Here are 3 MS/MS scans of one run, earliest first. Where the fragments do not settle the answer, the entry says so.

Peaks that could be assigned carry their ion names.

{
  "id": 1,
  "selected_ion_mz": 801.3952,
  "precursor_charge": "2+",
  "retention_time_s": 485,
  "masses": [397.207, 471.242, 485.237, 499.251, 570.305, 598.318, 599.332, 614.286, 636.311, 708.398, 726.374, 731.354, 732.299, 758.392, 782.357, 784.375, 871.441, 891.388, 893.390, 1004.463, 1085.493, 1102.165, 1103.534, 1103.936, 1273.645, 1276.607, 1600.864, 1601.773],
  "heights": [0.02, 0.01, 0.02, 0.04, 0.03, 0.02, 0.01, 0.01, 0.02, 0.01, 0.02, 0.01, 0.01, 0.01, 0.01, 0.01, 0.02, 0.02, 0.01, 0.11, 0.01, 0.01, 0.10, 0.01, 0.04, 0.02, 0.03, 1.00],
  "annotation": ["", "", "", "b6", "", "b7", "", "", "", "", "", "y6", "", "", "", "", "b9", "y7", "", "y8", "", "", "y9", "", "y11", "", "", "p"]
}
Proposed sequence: AGAEGIVLC[+57.0215]TNTMHK, strong, 90%

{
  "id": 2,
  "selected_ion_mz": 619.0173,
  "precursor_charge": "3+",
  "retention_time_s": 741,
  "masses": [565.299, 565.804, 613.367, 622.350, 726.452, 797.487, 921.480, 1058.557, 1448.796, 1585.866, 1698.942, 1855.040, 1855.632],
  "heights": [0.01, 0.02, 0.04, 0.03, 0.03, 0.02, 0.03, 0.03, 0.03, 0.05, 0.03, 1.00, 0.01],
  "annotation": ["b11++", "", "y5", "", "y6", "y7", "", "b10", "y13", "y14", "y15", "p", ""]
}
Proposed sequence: GVIHWVSAAHALPVEIR, strong, 90%

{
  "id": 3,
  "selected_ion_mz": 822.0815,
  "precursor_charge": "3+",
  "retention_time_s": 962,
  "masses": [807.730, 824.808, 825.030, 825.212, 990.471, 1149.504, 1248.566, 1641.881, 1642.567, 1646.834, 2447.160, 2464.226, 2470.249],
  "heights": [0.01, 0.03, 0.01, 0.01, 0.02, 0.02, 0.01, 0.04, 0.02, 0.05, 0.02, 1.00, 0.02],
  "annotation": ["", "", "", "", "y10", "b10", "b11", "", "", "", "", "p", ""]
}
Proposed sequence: KDEDGNYLVDVILDEAANKGTGK, weak, 60%

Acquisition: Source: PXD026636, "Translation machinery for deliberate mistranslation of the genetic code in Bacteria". organism=Escherichia coli. Affinity-purified GFP-mCherry from E. coli; reduction, alkylation, trypsin and chymotrypsin digestion; nanoElute nanoLC on 15 cm C18 column, 21 min gradient; timsTOF Pro with trapped ion mobility. Conditions of this sample: material: affinity-purified GFP-mCherry reporter protein; extract: trypsin and chymotrypsin digest. The peptides come from proteins digested with trypsin. Instrument used: timsTOF Pro.